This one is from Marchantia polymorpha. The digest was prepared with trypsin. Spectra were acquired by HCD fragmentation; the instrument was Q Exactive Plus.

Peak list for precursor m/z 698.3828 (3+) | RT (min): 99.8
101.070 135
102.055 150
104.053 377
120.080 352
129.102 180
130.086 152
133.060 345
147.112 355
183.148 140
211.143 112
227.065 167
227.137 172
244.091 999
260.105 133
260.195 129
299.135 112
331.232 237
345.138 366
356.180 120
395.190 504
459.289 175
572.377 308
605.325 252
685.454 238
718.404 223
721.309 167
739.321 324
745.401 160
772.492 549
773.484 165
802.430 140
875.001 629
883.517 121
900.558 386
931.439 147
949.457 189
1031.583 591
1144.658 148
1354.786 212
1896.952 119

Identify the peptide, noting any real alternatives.
1. DQTPPAEPLIMQSLLQALK: near certain, 99%

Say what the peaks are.
101.070 [imm. Q]; 102.055 [imm. E]; 104.053 [imm. M]; 129.102 [y1-H2O]; 130.086 [y1-NH3]; 147.112 [y1]; 183.148 [PL-CO internal]; 211.143 [PL internal]; 227.065 [b2-NH3]; 244.091 [b2]; 260.105 [MQ internal]; 260.195 [y2]; 331.232 [y3]; 345.138 [b3]; 395.190 [PPAE internal]; 459.289 [y4]; 572.377 [y5]; 605.325 [PPAEPL internal]; 685.454 [y6]; 721.309 [b7-H2O]; 739.321 [b7]; 772.492 [y7]; 875.001 [y16++]; 883.517 [y8-NH3]; 900.558 [y8]; 931.439 [b9-H2O]; 949.457 [b9]; 1031.583 [y9]; 1144.658 [y10]; 1354.786 [y12]

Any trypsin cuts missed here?
None were missed.